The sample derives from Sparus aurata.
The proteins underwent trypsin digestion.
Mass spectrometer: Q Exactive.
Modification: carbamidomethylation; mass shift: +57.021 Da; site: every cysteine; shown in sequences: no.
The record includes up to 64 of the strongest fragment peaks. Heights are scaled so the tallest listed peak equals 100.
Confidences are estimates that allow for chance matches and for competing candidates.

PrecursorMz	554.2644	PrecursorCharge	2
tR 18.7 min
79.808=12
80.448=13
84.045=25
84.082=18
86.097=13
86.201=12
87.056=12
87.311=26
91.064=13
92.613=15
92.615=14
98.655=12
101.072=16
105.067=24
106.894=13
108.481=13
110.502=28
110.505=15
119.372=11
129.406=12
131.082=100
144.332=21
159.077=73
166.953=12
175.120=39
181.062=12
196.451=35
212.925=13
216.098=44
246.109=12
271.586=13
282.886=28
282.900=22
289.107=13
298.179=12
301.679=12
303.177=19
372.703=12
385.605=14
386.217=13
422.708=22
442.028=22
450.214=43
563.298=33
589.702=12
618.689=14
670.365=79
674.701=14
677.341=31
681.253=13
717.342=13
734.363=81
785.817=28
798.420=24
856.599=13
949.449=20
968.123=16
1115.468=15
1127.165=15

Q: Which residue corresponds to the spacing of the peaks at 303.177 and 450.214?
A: The gap equals 147.037 and corresponds to methionine (M) with oxidation, which has a residue mass of 147.035.

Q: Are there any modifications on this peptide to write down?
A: Yes, it carries oxidation on M8.

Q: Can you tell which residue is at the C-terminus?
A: Arginine (R).

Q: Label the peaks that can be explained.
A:
mz,ion
175.120,y(1)
303.177,y(2)
450.214,y(3)
563.298,y(4)
677.341,y(5)
734.363,y(6)
949.449,y(8)
159.077,b(2)
246.109,b(3)
386.217,y(3)-CH4SO
670.365,y(6)-CH4SO
717.342,y(6)-NH3
798.420,y(7)-CH4SO
131.082,a(2)
84.045,Imm-Q-NH3
86.097,Imm-L/I
87.056,Imm-N
101.072,Imm-Q

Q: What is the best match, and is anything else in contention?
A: SASQGNLM[+15.9949]QR
Match confidence: very high, 99%
Other possibilities: none in contention

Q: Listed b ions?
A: b2 and b3.

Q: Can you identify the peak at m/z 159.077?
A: Identity of m/z 159.077: b(2) - the first 2 residues (SA), charge 1+.